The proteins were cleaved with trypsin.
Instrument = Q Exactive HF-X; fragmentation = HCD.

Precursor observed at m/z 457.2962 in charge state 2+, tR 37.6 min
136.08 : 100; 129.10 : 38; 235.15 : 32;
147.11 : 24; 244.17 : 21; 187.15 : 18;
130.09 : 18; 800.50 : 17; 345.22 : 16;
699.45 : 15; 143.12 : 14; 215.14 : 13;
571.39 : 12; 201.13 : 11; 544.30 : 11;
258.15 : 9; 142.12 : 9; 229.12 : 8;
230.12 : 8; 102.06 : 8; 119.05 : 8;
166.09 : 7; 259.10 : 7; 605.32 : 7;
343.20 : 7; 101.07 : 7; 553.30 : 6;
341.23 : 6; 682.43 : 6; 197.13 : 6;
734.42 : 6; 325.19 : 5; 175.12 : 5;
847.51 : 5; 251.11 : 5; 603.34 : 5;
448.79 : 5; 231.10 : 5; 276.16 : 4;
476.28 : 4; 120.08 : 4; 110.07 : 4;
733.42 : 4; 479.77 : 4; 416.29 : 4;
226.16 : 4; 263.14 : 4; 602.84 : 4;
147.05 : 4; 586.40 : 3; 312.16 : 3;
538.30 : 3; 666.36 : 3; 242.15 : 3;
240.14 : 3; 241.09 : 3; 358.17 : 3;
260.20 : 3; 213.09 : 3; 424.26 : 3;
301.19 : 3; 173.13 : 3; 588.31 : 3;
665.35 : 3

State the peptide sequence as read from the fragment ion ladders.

Precursor at m/z 457.2962 and 2+, hence neutral mass 912.578 Da.

Reading from the C-terminal end, the y series starts at water plus a proton (19.018):
y1 147.11: +128.09 = K
y2 244.17: +97.06 = P
y3 345.22: +101.05 = T
y5 571.39: +226.17 = possibly L/I + L/I
y6 699.45: +128.06 = Q
y7 800.50: +101.05 = T
The whole peptide (MH+) lies 113.09 above the last y ion, matching L/I

Beginning at a proton (1.007), read the b ions from the N-terminus:
b2 215.14: +214.13 = a gap that fits L/I + T (order open)
b3 343.20: +128.06 = Q

The steps fix LTQ[226.17 Da]TPK, where a mass stands for residues that they leave open. L = Leu or Ile.

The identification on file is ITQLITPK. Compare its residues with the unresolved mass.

226.17 = LI (calculated 226.168)
Total: 912.564 Da calculated, 912.578 Da from the precursor.

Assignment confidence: 0.99
Fragment matches: 129.10 (y(1)-H2O), 147.11 (y(1)), 244.17 (y(2)), 187.15 (a(2)), 130.09 (y(1)-NH3), 800.50 (y(7)), 345.22 (y(3)), 699.45 (y(6)), 215.14 (b(2)), 571.39 (y(5)), 343.20 (b(3)), 101.07 (immonium Q), 341.23 (y(6)-H2O²⁺), 682.43 (y(6)-NH3), 197.13 (b(2)-H2O), 325.19 (b(3)-H2O), 226.16 (y(2)-H2O)